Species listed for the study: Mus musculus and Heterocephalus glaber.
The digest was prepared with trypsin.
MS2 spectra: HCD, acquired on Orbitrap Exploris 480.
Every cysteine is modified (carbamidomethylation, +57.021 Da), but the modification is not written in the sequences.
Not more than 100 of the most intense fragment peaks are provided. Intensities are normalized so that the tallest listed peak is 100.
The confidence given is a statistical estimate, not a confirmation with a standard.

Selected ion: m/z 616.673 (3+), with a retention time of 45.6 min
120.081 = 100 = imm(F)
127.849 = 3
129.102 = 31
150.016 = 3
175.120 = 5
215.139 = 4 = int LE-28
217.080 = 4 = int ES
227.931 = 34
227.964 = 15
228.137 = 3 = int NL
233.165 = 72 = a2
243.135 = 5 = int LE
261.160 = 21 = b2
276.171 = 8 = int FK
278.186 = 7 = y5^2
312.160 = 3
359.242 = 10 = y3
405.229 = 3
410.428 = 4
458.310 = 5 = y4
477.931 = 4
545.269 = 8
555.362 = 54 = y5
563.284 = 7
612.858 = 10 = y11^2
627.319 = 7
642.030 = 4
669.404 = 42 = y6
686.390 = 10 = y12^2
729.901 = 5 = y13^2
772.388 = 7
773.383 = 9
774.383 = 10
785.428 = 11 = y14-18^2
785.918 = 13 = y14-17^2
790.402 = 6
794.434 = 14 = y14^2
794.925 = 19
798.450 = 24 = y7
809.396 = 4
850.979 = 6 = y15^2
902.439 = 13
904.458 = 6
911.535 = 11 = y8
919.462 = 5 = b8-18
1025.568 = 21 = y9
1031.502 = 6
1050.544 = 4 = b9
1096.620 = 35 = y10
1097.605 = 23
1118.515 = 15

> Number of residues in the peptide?
16 residues in total.

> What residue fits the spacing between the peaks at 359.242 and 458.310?
The peaks are 99.068 apart, matching valine (V) with residue mass 99.068.

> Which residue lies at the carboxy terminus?
Alanine, i.e. A.

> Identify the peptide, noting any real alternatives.
FLESFKANLENPVRLA (high)

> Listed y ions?
y3, y4, y5, y6, y7, y8, y9, y10, y11, y12, y13, y14 and y15.

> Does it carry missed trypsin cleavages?
Cleavage did not occur after K6 and R14; the total is 2.

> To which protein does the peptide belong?
Dihydrolipoamide acetyltransferase component of pyruvate dehydrogenase complex (Pdhx, A0AAX6PHA1, Heterocephalus glaber), residues 497 to 512; number of other genes with the same peptide: 2.

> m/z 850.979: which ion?
The identity of the m/z 850.979 peak is y15^2: the last 15 residues (LESFKANLENPVRLA), charge 2+.